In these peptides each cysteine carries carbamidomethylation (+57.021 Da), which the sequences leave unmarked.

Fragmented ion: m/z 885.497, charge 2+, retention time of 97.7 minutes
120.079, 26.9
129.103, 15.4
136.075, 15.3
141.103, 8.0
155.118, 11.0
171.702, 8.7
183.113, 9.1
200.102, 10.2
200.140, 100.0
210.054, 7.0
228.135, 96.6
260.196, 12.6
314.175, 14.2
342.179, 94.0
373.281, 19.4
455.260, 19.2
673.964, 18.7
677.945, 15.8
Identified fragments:
- 260.196: y2
- 373.281: y3
- 228.135: b2
- 342.179: b3
- 455.260: b4
- 129.103: y1-18
- 200.140: a2
- 200.102: int(QA)
Putative peptide: NINIVQAAEIAEMLIK
Conf.: very likely
Modified residues: none | Calculated monoisotopic mass: 1768.9757 Da | Explained intensity: 73% | Bonds covered: 5 of 15 | Order not shown by the fragments: N1-I2, V5-M13, I15-K16

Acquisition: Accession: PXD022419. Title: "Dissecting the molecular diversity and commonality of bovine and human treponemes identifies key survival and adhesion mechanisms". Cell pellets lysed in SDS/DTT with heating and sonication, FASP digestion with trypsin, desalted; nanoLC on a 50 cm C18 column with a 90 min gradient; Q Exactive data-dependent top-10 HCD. Proteins were proteolysed with trypsin. Recorded on Q Exactive.